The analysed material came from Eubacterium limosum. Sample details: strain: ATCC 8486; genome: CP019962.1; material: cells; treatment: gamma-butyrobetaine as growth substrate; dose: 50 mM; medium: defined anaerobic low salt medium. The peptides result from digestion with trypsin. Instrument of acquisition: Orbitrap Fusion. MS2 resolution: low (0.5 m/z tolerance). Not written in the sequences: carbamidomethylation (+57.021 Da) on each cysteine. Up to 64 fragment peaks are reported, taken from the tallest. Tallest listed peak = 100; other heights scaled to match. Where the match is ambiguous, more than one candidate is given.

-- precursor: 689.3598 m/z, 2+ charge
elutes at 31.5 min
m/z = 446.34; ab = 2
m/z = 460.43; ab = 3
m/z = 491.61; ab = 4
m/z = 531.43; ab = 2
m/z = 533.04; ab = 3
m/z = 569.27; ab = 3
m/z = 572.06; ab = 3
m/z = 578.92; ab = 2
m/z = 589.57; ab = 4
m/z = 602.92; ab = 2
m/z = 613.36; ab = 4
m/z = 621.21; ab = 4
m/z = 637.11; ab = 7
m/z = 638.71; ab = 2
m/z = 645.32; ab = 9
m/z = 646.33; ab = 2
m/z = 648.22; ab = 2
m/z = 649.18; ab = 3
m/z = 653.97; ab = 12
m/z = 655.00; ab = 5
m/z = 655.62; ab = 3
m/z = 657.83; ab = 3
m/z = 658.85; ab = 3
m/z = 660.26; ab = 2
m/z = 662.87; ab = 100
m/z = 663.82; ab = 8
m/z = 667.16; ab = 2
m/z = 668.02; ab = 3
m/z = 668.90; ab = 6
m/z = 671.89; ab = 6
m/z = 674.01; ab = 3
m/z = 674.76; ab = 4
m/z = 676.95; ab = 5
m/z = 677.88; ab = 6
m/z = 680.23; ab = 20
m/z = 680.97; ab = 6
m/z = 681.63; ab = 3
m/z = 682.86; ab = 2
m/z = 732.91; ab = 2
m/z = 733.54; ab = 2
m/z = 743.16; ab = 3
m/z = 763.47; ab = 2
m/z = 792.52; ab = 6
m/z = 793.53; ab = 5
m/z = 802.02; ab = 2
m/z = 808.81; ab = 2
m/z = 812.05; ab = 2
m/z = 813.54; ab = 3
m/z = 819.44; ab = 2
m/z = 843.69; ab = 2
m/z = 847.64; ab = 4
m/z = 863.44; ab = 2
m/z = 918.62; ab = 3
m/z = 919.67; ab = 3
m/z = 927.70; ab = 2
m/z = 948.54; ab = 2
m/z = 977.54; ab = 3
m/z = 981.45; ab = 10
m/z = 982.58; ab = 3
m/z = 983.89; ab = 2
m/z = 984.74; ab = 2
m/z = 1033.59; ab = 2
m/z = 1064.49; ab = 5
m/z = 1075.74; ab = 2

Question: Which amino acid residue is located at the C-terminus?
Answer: R, that is, arginine.

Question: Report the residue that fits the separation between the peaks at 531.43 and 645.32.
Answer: Delta = 113.89; match: asparagine (N) (residue mass 114.04).

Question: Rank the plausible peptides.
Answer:
1. LSLSNAFNAGDLR [99%]

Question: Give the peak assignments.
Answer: 460.43 y4, 531.43 y5, 569.27 b6-NH3, 645.32 y6, 646.33 y6 iso1, 680.23 p-H2O++, 733.54 b7, 792.52 y7, 918.62 b9, 977.54 y9, 1064.49 y10

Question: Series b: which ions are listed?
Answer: b7 and b9.

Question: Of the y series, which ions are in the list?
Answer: y4, y5, y6, y7, y9 and y10.